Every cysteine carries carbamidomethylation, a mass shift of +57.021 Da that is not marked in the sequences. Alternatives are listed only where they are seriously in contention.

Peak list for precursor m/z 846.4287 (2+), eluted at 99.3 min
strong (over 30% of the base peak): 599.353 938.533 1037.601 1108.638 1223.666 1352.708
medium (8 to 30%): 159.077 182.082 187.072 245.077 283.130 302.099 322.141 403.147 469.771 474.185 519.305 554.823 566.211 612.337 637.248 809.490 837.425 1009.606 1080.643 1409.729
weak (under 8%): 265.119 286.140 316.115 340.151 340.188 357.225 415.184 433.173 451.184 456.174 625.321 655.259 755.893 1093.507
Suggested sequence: SLRIEPLEVADEGTY (confidence 99%)
Molecular formula: C74H118N18O27
Precursor error: +0.9 ppm
Matched intensity: 97%
Bond coverage: 10 of 14
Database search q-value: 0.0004
Organism: Homo sapiens
Order not fixed by the main ion series: S1-R3, I4-E5, P6-L7
Peaks accounted for: 182.082 y1, 283.130 y2, 340.151 y3, 655.259 y6, 1093.507 y10, 357.225 b3, 599.353 b5, 809.490 b7, 938.533 b8, 469.771 b8++, 1037.601 b9, 519.305 b9++, 1108.638 b10, 554.823 b10++, 1223.666 b11, 612.337 b11++, 1352.708 b12, 1409.729 b13, 755.893 b14++, 265.119 y2-H2O, 322.141 y3-H2O, 451.184 y4-H2O, 566.211 y5-H2O, 637.248 y6-H2O, 1009.606 a9, 1080.643 a10, 837.425 p-H2O++, 159.077 internal-GT, 187.072 internal-AD, 245.077 internal-DE, 286.140 internal-VAD, 302.099 internal-DEG, 316.115 internal-ADE, 340.188 internal-IEP, 403.147 internal-DEGT, 415.184 internal-EVAD, 625.321 internal-PLEVAD

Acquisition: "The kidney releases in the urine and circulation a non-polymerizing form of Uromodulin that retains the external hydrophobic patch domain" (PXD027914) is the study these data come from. Organism of origin: Homo sapiens. Recorded for this sample: method: Orbitrap Fusion Lumos, chymotrypsin digest, EThcD. Digested with chymotrypsin. MS2 fragmentation method: HCD.